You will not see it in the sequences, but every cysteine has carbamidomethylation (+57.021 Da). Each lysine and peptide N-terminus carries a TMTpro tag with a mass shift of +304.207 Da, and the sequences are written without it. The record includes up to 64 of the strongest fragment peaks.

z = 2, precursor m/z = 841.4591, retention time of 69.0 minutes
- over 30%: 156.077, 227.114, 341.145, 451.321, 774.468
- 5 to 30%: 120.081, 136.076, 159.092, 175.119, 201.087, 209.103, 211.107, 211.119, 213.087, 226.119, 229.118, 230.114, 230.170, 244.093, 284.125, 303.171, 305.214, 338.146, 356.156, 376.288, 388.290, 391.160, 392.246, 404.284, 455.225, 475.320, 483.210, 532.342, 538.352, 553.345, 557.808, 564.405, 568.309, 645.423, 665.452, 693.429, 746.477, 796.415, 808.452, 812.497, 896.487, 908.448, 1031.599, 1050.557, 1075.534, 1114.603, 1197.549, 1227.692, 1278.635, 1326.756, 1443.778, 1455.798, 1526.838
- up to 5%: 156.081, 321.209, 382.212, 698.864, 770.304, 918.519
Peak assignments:
156.08: y1
227.11: y2
356.16: y3
455.23: y4
568.31: y5
908.45: y8
1278.64: y12
404.28: b1
475.32: b2
532.34: b3
645.42: b4
774.47: b5
1114.60: b8
1227.69: b9
1326.76: b10
1455.80: b11
1526.84: b12
209.10: y2-H2O
338.15: y3-H2O
376.29: a1
746.48: a5
201.09: EA internal
226.12: PQ internal
229.12: DL internal
244.09: QD internal
341.15: PQD internal
305.21: whole tag
Potential peptides:
1) VAGLEPQDLVEAH - very strong
Chemical formula: C68[13C]7H121N17[15N]2O24; Error: +1.7 ppm; Explained intensity: 63%; Protein match: NAD-dependent protein deacetylase sirtuin-2 (Sirt2, Q8VDQ8); Residues: 175-187; Cleavage: one end was not made by the enzyme; Residues the ladder does not order: P6-D8

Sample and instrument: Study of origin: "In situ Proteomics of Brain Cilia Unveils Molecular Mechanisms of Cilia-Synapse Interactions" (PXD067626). Sample source (organism): Mus musculus. Sample details: extract: streptavidin-enriched biotinylated proteins; fraction: fraction 3. Digestion protease: trypsin. MS2 fragmentation method: HCD.